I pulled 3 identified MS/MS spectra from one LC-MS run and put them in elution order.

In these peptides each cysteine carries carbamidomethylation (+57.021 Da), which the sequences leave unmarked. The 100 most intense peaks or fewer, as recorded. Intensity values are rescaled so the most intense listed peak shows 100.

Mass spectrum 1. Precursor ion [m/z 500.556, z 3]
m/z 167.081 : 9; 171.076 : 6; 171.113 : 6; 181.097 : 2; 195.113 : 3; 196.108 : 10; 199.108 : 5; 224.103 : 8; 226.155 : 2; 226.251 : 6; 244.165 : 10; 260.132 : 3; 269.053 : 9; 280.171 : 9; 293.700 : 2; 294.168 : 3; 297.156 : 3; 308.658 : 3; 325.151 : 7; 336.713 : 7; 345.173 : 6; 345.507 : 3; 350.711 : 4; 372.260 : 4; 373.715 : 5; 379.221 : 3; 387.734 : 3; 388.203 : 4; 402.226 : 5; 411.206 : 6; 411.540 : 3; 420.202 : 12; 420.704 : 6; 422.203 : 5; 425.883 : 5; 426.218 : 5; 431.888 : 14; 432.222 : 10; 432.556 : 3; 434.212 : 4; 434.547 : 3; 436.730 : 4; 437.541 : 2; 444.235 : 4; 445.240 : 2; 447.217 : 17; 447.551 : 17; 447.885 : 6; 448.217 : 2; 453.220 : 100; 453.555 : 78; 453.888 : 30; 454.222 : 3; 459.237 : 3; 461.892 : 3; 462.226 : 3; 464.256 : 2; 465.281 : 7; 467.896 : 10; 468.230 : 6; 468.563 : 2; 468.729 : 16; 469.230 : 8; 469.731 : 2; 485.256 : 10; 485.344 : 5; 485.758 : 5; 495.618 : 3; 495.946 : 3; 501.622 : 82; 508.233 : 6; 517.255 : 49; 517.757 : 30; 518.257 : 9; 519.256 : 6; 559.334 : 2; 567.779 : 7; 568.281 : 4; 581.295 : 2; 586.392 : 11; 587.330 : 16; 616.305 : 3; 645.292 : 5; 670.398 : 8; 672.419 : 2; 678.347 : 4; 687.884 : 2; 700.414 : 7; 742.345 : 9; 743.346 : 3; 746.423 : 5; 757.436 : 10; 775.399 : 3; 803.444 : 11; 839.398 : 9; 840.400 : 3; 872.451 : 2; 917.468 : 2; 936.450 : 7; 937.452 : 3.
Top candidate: TS(ph)PTPPPPHWM(ox)R
Confidence: good, 85%
Alternative assignments: T(ph)SPTPPPPHWM(ox)R (speculative, 15%)
The doubt is over which residue is modified.
Chemical formula: C64H95N18O20PS
Monoisotopic mass: 1498.6428 Da
Intensity explained: 31%
Backbone bonds with an ion: 8 of 11
Fragment matches under the best match: {"508.233": "y3", "645.292": "y4", "742.345": "y5", "839.398": "y6", "420.202": "y6++", "936.450": "y7", "468.729": "y7++", "517.255": "y8++", "567.779": "y9++", "616.305": "y10++", "411.206": "y10+++", "269.053": "b2", "444.235": "y3-CH4SO", "581.295": "y4-CH4SO", "678.347": "y5-CH4SO", "775.399": "y6-CH4SO", "388.203": "y6-CH4SO++", "872.451": "y7-CH4SO", "436.730": "y7-CH4SO++", "485.256": "y8-CH4SO++", "171.076": "b2-H3PO4", "467.896": "precursor-H3PO4+++", "411.540": "y10+++ M+1", "420.704": "y6++ M+1", "445.240": "y3-CH4SO M+1", "468.230": "precursor-H3PO4+++ M+1", "468.563": "precursor-H3PO4+++ M+2", "469.230": "y7++ M+1", "469.731": "y7++ M+2", "485.758": "y8-CH4SO++ M+1", "517.757": "y8++ M+1", "518.257": "y8++ M+2", "568.281": "y9++ M+1", "743.346": "y5 M+1", "840.400": "y6 M+1", "937.452": "y7 M+1"}

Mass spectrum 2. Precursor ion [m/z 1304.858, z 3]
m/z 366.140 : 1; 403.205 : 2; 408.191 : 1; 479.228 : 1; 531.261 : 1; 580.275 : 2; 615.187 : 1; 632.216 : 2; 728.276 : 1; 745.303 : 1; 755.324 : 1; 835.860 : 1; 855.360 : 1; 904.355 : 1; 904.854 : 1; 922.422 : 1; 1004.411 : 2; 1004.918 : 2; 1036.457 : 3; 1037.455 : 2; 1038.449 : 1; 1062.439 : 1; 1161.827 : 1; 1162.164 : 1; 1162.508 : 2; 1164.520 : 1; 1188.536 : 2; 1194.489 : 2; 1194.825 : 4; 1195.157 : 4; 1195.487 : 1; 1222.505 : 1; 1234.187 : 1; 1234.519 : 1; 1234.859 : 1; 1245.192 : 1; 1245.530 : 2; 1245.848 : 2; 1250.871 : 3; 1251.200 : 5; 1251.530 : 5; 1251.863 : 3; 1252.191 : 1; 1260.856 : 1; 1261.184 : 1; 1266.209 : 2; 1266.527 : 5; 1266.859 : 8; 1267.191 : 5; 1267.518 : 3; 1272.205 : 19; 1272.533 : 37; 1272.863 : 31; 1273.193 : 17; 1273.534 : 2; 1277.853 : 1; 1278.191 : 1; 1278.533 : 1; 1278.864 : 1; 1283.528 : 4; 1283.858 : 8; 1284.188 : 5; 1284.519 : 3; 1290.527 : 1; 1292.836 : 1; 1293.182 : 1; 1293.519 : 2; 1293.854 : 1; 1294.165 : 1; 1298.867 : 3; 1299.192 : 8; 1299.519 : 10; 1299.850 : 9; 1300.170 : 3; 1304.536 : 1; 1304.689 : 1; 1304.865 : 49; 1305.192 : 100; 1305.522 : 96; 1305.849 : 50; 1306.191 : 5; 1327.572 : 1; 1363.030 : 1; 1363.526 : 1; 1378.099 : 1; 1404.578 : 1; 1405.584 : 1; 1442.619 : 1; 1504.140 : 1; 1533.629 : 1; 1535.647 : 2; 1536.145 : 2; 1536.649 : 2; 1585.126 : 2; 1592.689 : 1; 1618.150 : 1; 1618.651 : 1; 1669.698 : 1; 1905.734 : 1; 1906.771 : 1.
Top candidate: DTDGNEIGEETKDEQEDTVAEHS(ph)DHEENVTAM(ox)GGK
Confidence: firm, 99%
Chemical formula: C151H235N44O74PS
Monoisotopic mass: 3911.5437 Da
Intensity explained: 83%
Backbone bonds with an ion: 13 of 34
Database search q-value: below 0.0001
Fragment matches: {"408.191": "y4", "479.228": "y5", "580.275": "y6", "922.422": "y9", "1188.536": "y11", "904.355": "y16++", "1906.771": "y17", "1004.411": "y18++", "1194.489": "y32+++", "632.216": "b6", "745.303": "b7", "1404.578": "b13", "1533.629": "b14", "1905.734": "b17", "1363.030": "b24++", "755.324": "y14-H3PO4++", "855.360": "y16-H3PO4++", "1327.572": "y24-H3PO4++", "1378.099": "y25-H3PO4++", "1442.619": "y26-H3PO4++", "1535.647": "y28-H3PO4++", "615.187": "b6-NH3", "728.276": "b7-NH3", "1618.150": "b29-H3PO4++", "1272.205": "precursor-H3PO4+++", "1283.528": "precursor-CH4SO+++", "1298.867": "precursor-H2O+++", "1304.865": "precursor+++", "904.854": "y16++ M+1", "1004.918": "y18++ M+1", "1194.825": "y32+++ M+1", "1195.157": "y32+++ M+2", "1195.487": "y32+++ M+3", "1272.533": "precursor-H3PO4+++ M+1", "1272.863": "precursor-H3PO4+++ M+2", "1273.193": "precursor-H3PO4+++ M+3", "1283.858": "precursor-CH4SO+++ M+1", "1284.188": "precursor-CH4SO+++ M+2", "1284.519": "precursor-CH4SO+++ M+3", "1299.192": "precursor-H2O+++ M+1", "1299.519": "precursor-H2O+++ M+2", "1299.850": "precursor-H2O+++ M+3", "1305.192": "precursor+++ M+1", "1305.522": "precursor+++ M+2", "1305.849": "precursor+++ M+3", "1363.526": "b24++ M+1", "1405.584": "b13 M+1", "1536.145": "y28-H3PO4++ M+1", "1536.649": "y28-H3PO4++ M+2", "1618.651": "b29-H3PO4++ M+1"}

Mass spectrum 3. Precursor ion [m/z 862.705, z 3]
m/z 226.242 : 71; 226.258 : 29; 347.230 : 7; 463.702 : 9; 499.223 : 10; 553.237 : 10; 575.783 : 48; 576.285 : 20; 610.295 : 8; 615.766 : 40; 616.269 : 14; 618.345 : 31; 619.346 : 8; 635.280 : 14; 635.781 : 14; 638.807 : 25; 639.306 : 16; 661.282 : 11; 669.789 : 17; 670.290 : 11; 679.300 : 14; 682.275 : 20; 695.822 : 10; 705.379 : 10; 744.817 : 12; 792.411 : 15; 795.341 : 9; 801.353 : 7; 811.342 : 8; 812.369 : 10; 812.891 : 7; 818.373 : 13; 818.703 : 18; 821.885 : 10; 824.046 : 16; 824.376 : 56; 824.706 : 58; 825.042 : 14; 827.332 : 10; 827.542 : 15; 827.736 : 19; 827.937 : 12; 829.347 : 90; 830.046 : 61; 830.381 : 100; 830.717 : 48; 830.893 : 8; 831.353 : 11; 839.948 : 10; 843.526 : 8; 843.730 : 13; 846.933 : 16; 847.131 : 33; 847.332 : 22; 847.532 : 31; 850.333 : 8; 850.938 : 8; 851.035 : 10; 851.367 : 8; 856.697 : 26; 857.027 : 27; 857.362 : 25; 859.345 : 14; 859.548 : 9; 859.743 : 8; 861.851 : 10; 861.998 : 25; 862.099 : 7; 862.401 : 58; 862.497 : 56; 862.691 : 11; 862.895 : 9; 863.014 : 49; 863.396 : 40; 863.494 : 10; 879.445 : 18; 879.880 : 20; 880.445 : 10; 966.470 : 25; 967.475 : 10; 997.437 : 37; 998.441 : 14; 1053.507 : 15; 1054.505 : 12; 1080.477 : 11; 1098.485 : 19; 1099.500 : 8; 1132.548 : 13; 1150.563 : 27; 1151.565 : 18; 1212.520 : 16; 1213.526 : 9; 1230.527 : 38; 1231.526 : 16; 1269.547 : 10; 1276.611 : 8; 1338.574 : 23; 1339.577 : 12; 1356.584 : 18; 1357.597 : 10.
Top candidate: AGATHDEFPATNGS(ph)PSSSSSPSSSIK
Confidence: good, 90%
Alternative assignments: AGATHDEFPATNGSPS(ph)SSSSPSSSIK (speculative, 5%)
The doubt is over which residue is modified.
Chemical formula: C103H161N30O46P
Monoisotopic mass: 2585.0919 Da
Intensity explained: 51%
Backbone bonds with an ion: 16 of 25
Fragment matches under the best match: {"347.230": "y3", "618.345": "y6", "705.379": "y7", "792.411": "y8", "879.445": "y9", "966.470": "y10", "1053.507": "y11", "1150.563": "y12", "575.783": "y12++", "744.817": "y15++", "795.341": "y16++", "553.237": "b6", "682.275": "b7", "829.347": "b8", "463.702": "b9++", "997.437": "b10", "499.223": "b10++", "1098.485": "b11", "1212.520": "b12", "1269.547": "b13", "635.280": "b13++", "1132.548": "y12-H2O", "610.295": "y13-H3PO4++", "1276.611": "y14-H3PO4", "1356.584": "y14-H2O", "638.807": "y14-H3PO4++", "695.822": "y15-H3PO4++", "811.342": "b8-H2O", "1080.477": "b11-H2O", "1338.574": "b14-H3PO4", "669.789": "b14-H3PO4++", "801.353": "a8", "830.046": "precursor-H3PO4+++", "856.697": "precursor-H2O+++", "576.285": "y12++ M+1", "619.346": "y6 M+1", "635.781": "b13++ M+1", "639.306": "y14-H3PO4++ M+1", "670.290": "b14-H3PO4++ M+1", "830.381": "precursor-H3PO4+++ M+1", "830.717": "precursor-H3PO4+++ M+2", "857.027": "precursor-H2O+++ M+1", "857.362": "precursor-H2O+++ M+2", "880.445": "y9 M+1", "967.475": "y10 M+1", "998.441": "b10 M+1", "1054.505": "y11 M+1", "1151.565": "y12 M+1", "1213.526": "b12 M+1", "1339.577": "b14-H3PO4 M+1", "1357.597": "y14-H2O M+1"}

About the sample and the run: Sample: Arabidopsis thaliana. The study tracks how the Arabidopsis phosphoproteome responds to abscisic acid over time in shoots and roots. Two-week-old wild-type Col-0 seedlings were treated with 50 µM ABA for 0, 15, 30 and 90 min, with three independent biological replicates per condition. The sample: strain: Col-0; genotype: wild type; material: shoot; treatment: abscisic acid (ABA); dose: 50 µM; time: 90 min; extract: phosphopeptide enrichment (HAMMOC). Proteolysis was carried out with trypsin. Peptides were fragmented with HCD and the spectra were recorded on Q Exactive.